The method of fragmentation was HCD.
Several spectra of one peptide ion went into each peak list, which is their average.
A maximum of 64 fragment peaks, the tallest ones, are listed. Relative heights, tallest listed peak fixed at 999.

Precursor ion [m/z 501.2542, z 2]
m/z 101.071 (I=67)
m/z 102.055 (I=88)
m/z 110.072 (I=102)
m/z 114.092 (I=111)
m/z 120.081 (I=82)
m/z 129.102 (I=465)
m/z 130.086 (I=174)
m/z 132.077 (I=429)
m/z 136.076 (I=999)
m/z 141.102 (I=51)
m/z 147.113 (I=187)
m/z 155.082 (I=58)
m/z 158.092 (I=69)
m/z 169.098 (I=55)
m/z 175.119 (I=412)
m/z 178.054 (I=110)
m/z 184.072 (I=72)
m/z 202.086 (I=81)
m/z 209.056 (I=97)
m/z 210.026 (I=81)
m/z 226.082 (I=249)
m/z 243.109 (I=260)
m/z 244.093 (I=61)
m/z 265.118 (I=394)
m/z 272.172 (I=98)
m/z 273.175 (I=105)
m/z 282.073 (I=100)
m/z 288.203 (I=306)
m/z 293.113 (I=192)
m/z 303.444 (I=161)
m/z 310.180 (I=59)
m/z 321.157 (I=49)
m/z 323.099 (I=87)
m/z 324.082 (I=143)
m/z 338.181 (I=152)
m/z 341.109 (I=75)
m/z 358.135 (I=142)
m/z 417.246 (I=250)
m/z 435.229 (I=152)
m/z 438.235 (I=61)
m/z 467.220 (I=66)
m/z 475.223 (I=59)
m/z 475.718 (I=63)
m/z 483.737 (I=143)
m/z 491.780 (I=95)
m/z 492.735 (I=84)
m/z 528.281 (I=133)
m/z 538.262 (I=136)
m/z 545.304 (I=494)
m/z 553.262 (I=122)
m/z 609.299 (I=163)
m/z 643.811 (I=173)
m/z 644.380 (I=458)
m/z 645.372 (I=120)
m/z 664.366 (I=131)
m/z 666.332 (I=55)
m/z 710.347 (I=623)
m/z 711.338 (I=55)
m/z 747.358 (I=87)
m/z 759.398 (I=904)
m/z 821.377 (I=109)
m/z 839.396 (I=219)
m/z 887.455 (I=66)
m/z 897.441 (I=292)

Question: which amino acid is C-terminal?
That is arginine (R).

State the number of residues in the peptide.
The peptide is 8 residues long.

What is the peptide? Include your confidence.
NQDVQELR
Match confidence: 99%

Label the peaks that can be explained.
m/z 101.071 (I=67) [Imm-Q]
m/z 102.055 (I=88) [Imm-E]
m/z 110.072 (I=102) [unknown]
m/z 114.092 (I=111) [unknown]
m/z 120.081 (I=82) [unknown]
m/z 129.102 (I=465) [unknown]
m/z 130.086 (I=174) [unknown]
m/z 132.077 (I=429) [unknown]
m/z 136.076 (I=999) [unknown]
m/z 141.102 (I=51) [unknown]
m/z 147.113 (I=187) [unknown]
m/z 155.082 (I=58) [unknown]
m/z 158.092 (I=69) [y1-17]
m/z 169.098 (I=55) [unknown]
m/z 175.119 (I=412) [y1]
m/z 178.054 (I=110) [unknown]
m/z 184.072 (I=72) [unknown]
m/z 202.086 (I=81) [unknown]
m/z 209.056 (I=97) [unknown]
m/z 210.026 (I=81) [unknown]
m/z 226.082 (I=249) [b2-17]
m/z 243.109 (I=260) [b2]
m/z 244.093 (I=61) [unknown]
m/z 265.118 (I=394) [unknown]
m/z 272.172 (I=98) [unknown]
m/z 273.175 (I=105) [unknown]
m/z 282.073 (I=100) [unknown]
m/z 288.203 (I=306) [y2]
m/z 293.113 (I=192) [unknown]
m/z 303.444 (I=161) [unknown]
m/z 310.180 (I=59) [unknown]
m/z 321.157 (I=49) [unknown]
m/z 323.099 (I=87) [unknown]
m/z 324.082 (I=143) [unknown]
m/z 338.181 (I=152) [unknown]
m/z 341.109 (I=75) [b3-17]
m/z 358.135 (I=142) [b3]
m/z 417.246 (I=250) [y3]
m/z 435.229 (I=152) [y7-18^2]
m/z 438.235 (I=61) [unknown]
m/z 467.220 (I=66) [unknown]
m/z 475.223 (I=59) [unknown]
m/z 475.718 (I=63) [unknown]
m/z 483.737 (I=143) [unknown]
m/z 491.780 (I=95) [unknown]
m/z 492.735 (I=84) [unknown]
m/z 528.281 (I=133) [y4-17]
m/z 538.262 (I=136) [unknown]
m/z 545.304 (I=494) [y4]
m/z 553.262 (I=122) [unknown]
m/z 609.299 (I=163) [unknown]
m/z 643.811 (I=173) [unknown]
m/z 644.380 (I=458) [y5]
m/z 645.372 (I=120) [unknown]
m/z 664.366 (I=131) [unknown]
m/z 666.332 (I=55) [unknown]
m/z 710.347 (I=623) [unknown]
m/z 711.338 (I=55) [unknown]
m/z 747.358 (I=87) [unknown]
m/z 759.398 (I=904) [y6]
m/z 821.377 (I=109) [unknown]
m/z 839.396 (I=219) [unknown]
m/z 887.455 (I=66) [y7]
m/z 897.441 (I=292) [unknown]

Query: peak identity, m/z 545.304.
What appears at m/z 545.304 is y4, namely the last 4 residues (QELR), charge 1+.